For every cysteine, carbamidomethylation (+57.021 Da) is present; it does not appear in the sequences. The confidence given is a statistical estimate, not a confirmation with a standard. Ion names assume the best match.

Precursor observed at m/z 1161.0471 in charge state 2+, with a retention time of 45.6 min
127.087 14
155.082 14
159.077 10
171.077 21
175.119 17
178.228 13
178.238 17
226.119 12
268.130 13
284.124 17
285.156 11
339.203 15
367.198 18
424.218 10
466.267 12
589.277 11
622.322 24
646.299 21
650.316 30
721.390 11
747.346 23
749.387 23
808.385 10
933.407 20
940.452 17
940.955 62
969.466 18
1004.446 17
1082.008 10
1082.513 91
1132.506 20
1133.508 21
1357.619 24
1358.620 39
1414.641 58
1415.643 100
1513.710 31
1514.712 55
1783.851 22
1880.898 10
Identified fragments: {"y1 +R": 175.119, "y5": 589.277, "y6 +G": 646.299, "y7 +T": 747.346, "y9 +GE": 933.407, "y10 +A": 1004.446, "y12 +GA": 1132.506, "y14 +PQ": 1357.619, "y15 +G": 1414.641, "y16 +V": 1513.710, "y20²⁺": 940.452, "y23²⁺ +P[Oxidation]P[Oxidation]G": 1082.008, "b2 +TG": 159.077, "b9": 808.385, "int. P[Oxidation]GP": 268.130, "int. GP[Oxidation]P[Oxidation]": 284.124, "int. PP[Oxidation]GV": 367.198, "int. PP[Oxidation]GVV": 466.267, "y12 M+1": 1133.508, "y16 M+1": 1514.712}
Top hit: TGP[Oxidation]P[Oxidation]GPP[Oxidation]GVVGPQGAAGETGPMGER
Match confidence: 65%
Precursor neutral mass: 2320.080 Da

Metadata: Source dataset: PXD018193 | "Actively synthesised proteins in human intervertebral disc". The sample comes from Homo sapiens. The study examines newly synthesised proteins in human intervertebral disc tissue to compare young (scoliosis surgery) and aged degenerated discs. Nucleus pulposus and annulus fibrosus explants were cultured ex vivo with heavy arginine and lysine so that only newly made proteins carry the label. The sample: material: nucleus pulposus; clinical group: adolescent idiopathic scoliosis (young, non-degenerated); treatment: ex vivo explant culture with heavy arginine and lysine in hypoxia (1% oxygen); time: 7 days; medium: arginine- and lysine-free alpha-MEM with 10% dialysed FBS, Arg6 and Lys4. The peptides result from digestion with trypsin. Spectra were acquired by HCD fragmentation; the instrument was Orbitrap Fusion Lumos.